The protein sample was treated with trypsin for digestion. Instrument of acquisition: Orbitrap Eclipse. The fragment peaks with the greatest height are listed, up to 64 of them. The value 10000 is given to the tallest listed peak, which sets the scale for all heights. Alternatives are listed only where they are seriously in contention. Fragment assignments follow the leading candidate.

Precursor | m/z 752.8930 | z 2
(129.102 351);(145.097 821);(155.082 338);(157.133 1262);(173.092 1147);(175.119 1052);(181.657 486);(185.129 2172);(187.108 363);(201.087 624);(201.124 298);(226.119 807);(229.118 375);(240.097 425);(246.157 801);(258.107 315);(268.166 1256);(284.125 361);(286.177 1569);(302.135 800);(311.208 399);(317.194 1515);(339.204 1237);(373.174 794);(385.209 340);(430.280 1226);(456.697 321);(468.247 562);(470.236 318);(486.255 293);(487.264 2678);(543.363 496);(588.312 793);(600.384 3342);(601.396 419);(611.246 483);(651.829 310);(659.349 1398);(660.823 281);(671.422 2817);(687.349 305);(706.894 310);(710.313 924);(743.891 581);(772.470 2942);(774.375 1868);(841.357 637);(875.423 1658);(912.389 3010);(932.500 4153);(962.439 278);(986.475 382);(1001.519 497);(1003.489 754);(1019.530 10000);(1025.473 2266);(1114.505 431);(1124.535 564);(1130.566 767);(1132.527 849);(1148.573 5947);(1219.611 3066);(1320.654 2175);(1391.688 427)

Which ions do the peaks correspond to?
* 175.119 = y1 +R
* 246.157 = y2 +A
* 317.194 = y3 +A
* 430.280 = y4 +L
* 543.363 = y5 +L
* 600.384 = y6 +G
* 671.422 = y7 +A
* 772.470 = y8 +T
* 932.500 = y9 +C[Carbamidomethyl]
* 1019.530 = y10 +S
* 1148.573 = y11 +E
* 1219.611 = y12 +A
* 1320.654 = y13 +T
* 1391.688 = y14 +A
* 185.129 = b2 +IA
* 286.177 = b3 +T
* 486.255 = b5 +AE
* 1001.519 = y10-H2O
* 1130.566 = y11-H2O
* 651.829 = y13-H2O^2
* 687.349 = y14-H2O^2
* 268.166 = b3-H2O
* 339.204 = b4-H2O
* 468.247 = b5-H2O
* 157.133 = a2
* 743.891 = parent-H2O^2
* 145.097 = int. AT-CO
* 155.082 = int. AT-H2O
* 173.092 = int. AT
* 201.087 = int. AE
* 284.125 = int. TAE-H2O
* 302.135 = int. TAE
* 373.174 = int. ATAE

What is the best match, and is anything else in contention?
IATAESC[Carbamidomethyl]TAGLLAAR, probability 0.99
Apparently also in the isolation window: TQDHEVMAIVEQTDATPSQR [z=3] - y4 487.264, y5 588.312, b5 611.246, y6 659.349, b6 710.313, y7 774.375, b7 841.357, y8 875.423, b8 912.389, y9 1003.489, b9 1025.473, b10 1124.535, y10 1132.527